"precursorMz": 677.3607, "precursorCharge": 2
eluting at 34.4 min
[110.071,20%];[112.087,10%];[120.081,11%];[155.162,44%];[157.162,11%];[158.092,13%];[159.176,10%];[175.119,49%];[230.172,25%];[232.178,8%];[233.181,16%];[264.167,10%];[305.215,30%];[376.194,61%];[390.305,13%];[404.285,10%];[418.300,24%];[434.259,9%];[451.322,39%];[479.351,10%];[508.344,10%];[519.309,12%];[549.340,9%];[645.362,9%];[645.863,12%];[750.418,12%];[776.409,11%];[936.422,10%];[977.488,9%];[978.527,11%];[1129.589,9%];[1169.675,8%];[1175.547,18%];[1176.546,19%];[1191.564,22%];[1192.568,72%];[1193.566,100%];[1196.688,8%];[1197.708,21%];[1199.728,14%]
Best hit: (tmtpro)-LMSNLDSNR
Posterior probability: 99%
Molecular formula: C49[13C]7H97N15[15N]2O19S
Theoretical neutral mass: 1352.7043 Da
Matched intensity: 29%
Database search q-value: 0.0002
Species: Homo sapiens
Matched peaks:
376.194 → y3
175.119 → y1
305.215 → whole tag
418.300 → b1
158.092 → y1-NH3
390.305 → a1
750.418 → b4
978.527 → b6
936.422 → y8
112.087 → imm(R-NH3)
549.340 → b2

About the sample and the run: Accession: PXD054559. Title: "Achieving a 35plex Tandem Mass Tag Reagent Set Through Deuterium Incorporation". The sample derives from Homo sapiens. Recorded for this sample: material: cells. The proteins underwent trypsin digestion. The fragmentation method was HCD.